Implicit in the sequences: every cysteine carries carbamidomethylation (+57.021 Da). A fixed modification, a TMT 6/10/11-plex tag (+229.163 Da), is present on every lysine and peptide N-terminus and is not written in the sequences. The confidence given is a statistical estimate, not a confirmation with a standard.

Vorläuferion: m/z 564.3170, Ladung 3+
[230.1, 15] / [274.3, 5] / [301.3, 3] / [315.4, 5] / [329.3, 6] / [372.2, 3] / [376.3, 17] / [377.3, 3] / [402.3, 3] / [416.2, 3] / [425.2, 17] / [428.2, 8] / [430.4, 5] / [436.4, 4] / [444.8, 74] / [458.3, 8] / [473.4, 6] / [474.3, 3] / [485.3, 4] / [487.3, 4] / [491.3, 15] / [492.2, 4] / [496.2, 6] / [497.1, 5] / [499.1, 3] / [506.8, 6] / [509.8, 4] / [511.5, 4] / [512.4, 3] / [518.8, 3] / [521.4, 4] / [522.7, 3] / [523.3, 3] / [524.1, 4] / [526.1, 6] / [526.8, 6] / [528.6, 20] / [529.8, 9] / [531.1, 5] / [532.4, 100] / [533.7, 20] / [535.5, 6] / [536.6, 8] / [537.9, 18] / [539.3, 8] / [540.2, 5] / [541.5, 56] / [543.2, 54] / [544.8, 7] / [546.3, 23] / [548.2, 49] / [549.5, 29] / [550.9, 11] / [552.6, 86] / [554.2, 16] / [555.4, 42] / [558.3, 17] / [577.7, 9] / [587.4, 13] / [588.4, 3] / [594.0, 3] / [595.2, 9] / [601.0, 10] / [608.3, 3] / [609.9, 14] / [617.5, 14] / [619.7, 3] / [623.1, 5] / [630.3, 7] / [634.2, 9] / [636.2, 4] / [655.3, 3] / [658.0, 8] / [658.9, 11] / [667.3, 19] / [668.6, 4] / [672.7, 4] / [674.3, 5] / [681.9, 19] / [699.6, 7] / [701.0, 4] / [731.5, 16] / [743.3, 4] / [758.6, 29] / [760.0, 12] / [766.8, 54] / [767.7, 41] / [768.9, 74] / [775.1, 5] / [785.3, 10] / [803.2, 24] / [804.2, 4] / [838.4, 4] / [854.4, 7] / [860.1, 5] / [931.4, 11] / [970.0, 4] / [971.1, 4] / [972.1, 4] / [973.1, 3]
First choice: VEESEGALRDK, probability 99%
Modified residues: only the fixed ones
Calculated mass: 1689.9303 Da
Matched intensity: 23%
Bond coverage: 8 of 10
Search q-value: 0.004
Stretches of unproven order: G6-A7, L8-R9
Annotation: 329.3 is b1; 376.3 is y1; 377.3 is y1 13C; 444.8 is y6²⁺; 458.3 is b2; 491.3 is y2; 492.2 is y2 13C; 552.6 is y8²⁺; 587.4 is b3; 588.4 is b3 13C; 601.0 is b9²⁺; 617.5 is y9²⁺; 674.3 is b4; 681.9 is y10²⁺; 803.2 is b5; 804.2 is b5 13C; 931.4 is b7

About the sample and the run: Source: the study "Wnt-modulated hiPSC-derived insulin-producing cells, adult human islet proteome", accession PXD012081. The origin of the sample is Homo sapiens. Cells and islets lysed, FASP digestion, TMT 11-plex labelling, offline basic pH reversed-phase fractionation into 12 fractions; nanoLC (Accucore C18, 2.5 h gradient) on Orbitrap Fusion with multi-notch SPS-MS3 quantification. Experimental condition: run type: fraction series; material: hiPSC-derived pancreatic endocrine cells and adult pancreatic islets (mixed in TMT pool); extract: basic pH reversed-phase peptide fraction. Proteolysis: trypsin. Instrument = Orbitrap Fusion; fragmentation = CID. Fragment masses are of low resolution, good to about 0.5 m/z.